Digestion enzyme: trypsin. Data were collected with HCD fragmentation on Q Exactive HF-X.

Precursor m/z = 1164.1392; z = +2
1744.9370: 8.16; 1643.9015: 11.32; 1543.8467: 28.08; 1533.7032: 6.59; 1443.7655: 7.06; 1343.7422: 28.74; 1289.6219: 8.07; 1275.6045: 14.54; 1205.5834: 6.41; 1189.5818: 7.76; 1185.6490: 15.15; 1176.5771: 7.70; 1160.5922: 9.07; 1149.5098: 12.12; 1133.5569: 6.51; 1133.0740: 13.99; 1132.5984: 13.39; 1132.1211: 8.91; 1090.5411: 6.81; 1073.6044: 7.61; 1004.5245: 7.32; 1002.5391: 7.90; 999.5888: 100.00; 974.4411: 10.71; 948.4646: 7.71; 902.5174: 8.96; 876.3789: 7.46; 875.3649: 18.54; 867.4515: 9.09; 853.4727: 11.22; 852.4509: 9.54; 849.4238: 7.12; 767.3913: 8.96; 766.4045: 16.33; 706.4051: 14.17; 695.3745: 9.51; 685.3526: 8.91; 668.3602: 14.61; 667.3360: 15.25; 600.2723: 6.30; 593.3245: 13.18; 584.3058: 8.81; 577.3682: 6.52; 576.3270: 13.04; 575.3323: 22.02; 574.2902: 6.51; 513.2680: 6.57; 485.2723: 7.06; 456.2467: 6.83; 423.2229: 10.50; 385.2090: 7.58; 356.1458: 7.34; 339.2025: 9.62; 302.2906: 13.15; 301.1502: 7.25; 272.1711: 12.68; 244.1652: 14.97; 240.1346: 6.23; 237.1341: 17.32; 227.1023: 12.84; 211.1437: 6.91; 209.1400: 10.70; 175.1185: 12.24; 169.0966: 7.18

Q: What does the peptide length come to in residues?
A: Its length is 23 residues.

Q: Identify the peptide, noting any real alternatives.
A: ALAEAGATVTVGTWPPVLGIFEK (0.99)

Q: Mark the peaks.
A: 301.1502 internal-AGAT | 385.2090 b4 | 423.2229 y3 | 456.2467 b5 | 485.2723 a6 | 513.2680 b6 | 577.3682 internal-PPVLGI | 584.3058 b7 | 593.3245 y5 | 667.3360 b8-18 | 685.3526 b8 | 706.4051 y6 | 766.4045 b9-18 | 867.4515 b10-18 | 902.5174 y8 | 999.5888 y9 | 1185.6490 y10 | 1343.7422 y12 | 1543.8467 y14

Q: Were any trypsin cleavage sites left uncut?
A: No.

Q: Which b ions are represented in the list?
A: b4, b5, b6, b7 and b8.

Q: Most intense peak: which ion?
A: At m/z 999.5888: y9, corresponding to the last 9 residues (PPVLGIFEK), charge 1+.

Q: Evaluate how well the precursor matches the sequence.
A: A theoretical m/z of 1164.1359 puts the error at +2.8 ppm.